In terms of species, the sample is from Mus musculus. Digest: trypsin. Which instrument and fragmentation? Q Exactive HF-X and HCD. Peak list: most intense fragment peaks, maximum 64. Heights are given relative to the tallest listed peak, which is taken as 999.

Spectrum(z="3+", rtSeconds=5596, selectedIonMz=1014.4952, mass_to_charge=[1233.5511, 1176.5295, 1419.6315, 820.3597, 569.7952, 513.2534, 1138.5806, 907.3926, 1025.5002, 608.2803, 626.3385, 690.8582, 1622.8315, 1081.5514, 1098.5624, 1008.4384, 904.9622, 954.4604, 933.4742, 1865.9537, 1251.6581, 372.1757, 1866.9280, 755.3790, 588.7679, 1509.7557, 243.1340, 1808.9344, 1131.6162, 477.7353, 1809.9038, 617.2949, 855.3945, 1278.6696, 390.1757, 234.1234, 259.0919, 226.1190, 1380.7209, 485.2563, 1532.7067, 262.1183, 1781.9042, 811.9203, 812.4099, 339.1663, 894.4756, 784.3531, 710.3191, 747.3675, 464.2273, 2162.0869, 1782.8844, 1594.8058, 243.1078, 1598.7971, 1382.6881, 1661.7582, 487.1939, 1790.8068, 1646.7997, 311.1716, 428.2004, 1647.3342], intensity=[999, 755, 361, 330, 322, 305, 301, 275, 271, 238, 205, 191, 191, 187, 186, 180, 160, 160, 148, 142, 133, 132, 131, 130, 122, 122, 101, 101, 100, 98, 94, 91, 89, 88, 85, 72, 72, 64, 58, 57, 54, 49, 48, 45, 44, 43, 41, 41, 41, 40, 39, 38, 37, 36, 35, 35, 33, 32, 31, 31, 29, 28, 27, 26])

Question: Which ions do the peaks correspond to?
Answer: {"464.2273": "y4", "608.2803": "y6 +GS", "820.3597": "y8 +PD", "907.3926": "y9 +S", "1008.4384": "y10 +T", "1176.5295": "y12 +PA", "588.7679": "y12^2", "1233.5511": "y13 +G", "1419.6315": "y14 +W", "710.3191": "y14^2", "1532.7067": "y15 +L", "1661.7582": "y16 +E", "1790.8068": "y17 +E", "784.3531": "b7", "855.3945": "b8 +A", "428.2004": "b8^2", "954.4604": "b9 +V", "477.7353": "b9^2", "1025.5002": "b10 +A", "513.2534": "b10^2", "1138.5806": "b11 +L", "569.7952": "b11^2", "1251.6581": "b12 +L", "626.3385": "b12^2", "1380.7209": "b13 +E", "690.8582": "b13^2", "1509.7557": "b14 +E", "755.3790": "b14^2", "1622.8315": "b15 +L", "811.9203": "b15^2", "904.9622": "b16^2 +W", "933.4742": "b17^2 +G", "226.1190": "int(PQ)", "243.1340": "int(LE)", "259.0919": "int(EE)", "372.1757": "int(LEE)", "485.2563": "int(LLEE)"}

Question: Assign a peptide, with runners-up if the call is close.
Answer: RPQSGEEAVALLEELWGPATSPDGSSAMR
Confidence in the match: 98%

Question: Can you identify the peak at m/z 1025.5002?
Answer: The ion b10 accounts for m/z 1025.5002: the first 10 residues (RPQSGEEAVA), charge 1+.

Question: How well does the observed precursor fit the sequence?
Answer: The error is +2.5 ppm, given a calculated m/z of 1014.4926.

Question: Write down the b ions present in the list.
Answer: b7, b8, b9, b10, b11, b12, b13, b14, b15, b16 and b17.

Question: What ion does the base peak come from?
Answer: m/z 1233.5511 is y13: the last 13 residues (GPATSPDGSSAMR), charge 1+.